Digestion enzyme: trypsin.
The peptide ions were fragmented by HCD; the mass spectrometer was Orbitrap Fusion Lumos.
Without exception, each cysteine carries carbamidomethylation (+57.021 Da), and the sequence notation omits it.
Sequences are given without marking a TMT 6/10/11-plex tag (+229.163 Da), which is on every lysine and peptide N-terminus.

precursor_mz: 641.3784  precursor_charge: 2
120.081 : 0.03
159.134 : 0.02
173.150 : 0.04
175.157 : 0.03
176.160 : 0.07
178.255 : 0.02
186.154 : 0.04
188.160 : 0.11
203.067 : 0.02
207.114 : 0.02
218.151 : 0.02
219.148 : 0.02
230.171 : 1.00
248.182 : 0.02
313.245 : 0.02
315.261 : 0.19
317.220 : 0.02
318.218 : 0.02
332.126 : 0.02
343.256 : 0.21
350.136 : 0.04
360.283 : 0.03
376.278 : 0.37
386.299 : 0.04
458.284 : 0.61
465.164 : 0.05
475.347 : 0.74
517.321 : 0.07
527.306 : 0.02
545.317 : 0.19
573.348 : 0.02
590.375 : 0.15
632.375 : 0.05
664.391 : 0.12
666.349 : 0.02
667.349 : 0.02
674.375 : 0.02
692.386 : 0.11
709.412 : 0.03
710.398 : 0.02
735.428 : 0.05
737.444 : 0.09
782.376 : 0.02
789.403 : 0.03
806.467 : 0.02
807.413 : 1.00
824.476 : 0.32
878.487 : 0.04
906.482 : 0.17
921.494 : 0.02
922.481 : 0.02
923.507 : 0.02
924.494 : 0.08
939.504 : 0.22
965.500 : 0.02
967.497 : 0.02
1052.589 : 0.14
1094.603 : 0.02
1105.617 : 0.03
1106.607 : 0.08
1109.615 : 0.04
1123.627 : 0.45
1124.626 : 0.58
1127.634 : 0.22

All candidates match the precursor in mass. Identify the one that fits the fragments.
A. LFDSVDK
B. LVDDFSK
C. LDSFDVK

Answer: C
Matching b and y ions: 6 for A, 4 for B and 12 for C.

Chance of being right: 99%
Peak annotations:
ion	m/z
F immonium	120.081
internal DS	203.067
cleaved tag	230.171
a1	315.261
internal DSF-H2O	332.126
b1	343.256
internal DSF	350.136
y1	376.278
b2	458.284
internal DSFD	465.164
y2	475.347
a3	517.321
b3-H2O	527.306
b3	545.317
y3-NH3	573.348
y3	590.375
precursor-H2O^2	632.375
a4	664.391
b4-H2O	674.375
b4	692.386
y4	737.444
b5-H2O	789.403
y5-H2O	806.467
b5	807.413
y5	824.476
a6	878.487
b6	906.482
y6-H2O	921.494
y6-NH3	922.481
y6	939.504